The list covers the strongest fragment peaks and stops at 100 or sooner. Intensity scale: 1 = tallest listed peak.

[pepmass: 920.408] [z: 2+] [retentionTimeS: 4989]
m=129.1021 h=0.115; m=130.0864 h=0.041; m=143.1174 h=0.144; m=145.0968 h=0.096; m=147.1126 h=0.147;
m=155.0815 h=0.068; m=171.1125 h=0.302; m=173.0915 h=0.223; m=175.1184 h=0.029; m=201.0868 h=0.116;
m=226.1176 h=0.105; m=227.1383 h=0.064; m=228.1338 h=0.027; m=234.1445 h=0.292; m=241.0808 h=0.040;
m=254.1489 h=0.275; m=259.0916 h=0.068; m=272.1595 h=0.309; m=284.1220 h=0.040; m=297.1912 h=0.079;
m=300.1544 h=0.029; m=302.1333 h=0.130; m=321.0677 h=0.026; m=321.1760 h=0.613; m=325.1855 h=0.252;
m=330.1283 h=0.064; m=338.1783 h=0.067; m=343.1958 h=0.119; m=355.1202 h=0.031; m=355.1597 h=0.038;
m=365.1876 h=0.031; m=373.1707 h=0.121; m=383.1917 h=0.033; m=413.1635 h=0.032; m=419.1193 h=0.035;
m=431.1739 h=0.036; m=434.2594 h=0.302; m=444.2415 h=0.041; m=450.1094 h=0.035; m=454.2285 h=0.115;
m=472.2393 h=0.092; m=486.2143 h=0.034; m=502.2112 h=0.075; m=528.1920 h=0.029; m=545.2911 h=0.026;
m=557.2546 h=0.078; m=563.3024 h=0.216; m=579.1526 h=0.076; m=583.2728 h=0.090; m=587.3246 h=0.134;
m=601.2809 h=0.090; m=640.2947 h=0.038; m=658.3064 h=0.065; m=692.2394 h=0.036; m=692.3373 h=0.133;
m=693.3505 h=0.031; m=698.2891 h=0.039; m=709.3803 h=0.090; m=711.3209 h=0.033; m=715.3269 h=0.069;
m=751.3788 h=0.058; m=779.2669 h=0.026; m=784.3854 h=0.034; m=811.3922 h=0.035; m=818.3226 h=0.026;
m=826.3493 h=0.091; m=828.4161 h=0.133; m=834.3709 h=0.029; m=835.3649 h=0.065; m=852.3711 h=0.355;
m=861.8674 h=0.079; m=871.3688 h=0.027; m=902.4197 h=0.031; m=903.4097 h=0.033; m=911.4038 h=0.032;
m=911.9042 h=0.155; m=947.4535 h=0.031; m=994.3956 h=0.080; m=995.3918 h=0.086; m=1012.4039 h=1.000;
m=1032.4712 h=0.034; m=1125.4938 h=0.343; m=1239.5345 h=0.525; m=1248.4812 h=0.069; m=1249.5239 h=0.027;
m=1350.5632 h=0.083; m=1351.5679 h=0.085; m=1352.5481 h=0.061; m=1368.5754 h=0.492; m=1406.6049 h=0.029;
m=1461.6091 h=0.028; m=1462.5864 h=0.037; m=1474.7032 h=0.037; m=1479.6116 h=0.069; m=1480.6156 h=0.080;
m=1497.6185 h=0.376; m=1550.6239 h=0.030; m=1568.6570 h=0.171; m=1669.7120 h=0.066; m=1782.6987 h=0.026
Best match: VATAEENLC(cam)C(cam)EELSSK 0.99
Mods: carbamidomethylation on C9 and carbamidomethylation on C10
Matched intensity: 84%
Cleavages seen: 14 of 15
Protein match: Telomere-associated protein RIF1 (RIF1, Q5UIP0)
Position in protein: 722-737
Residues whose order the peaks leave open: V1-A2
Marked peaks:
y1-H2O	129.10
y1-NH3	130.09
a2	143.12
internal AT-CO	145.10
y1	147.11
internal AT-H2O	155.08
b2	171.11
internal AT	173.09
internal AE	201.09
internal NL	228.13
y2	234.14
internal EE-H2O	241.08
b3-H2O	254.15
internal EE	259.09
b3	272.16
internal TAE-H2O	284.12
internal TAE	302.13
internal C(cam)C(cam)	321.07
y3	321.18
b4-H2O	325.19
internal AEE	330.13
b4	343.20
internal ATAE	373.17
internal C(cam)EE	419.12
internal TAEE	431.17
y4	434.26
a5	444.24
internal C(cam)C(cam)E	450.11
b5-H2O	454.23
b5	472.24
y5-H2O	545.29
y5	563.30
internal C(cam)C(cam)EE	579.15
b6-H2O	583.27
b6	601.28
y6	692.34
b7-NH3	698.29
b7	715.33
y14-H2O^2	826.35
b8	828.42
y7-H2O	834.37
y14^2	835.36
y7	852.37
y15-H2O^2	861.87
precursor-H2O^2	911.40
precursor-NH3^2	911.90
y8-H2O	994.40
y8-H2O iso1	995.39
y8	1012.40
y9	1125.49
y10	1239.53
y11-H2O	1350.56
y11-H2O iso1	1351.57
y11	1368.58
y12-H2O	1479.61
y12-H2O iso1	1480.62
y12	1497.62
y13	1568.66
y14	1669.71

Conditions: Species: Homo sapiens. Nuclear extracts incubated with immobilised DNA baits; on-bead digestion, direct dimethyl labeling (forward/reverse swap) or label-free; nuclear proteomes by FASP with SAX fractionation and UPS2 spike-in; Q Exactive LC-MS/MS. The sample: strain: K562; treatment: none (nuclear proteome); extract: nuclear extract, FASP digest; method: label-free, SAX fractionation; fraction: SAX pH 8. Tandem mass spectra were obtained by HCD.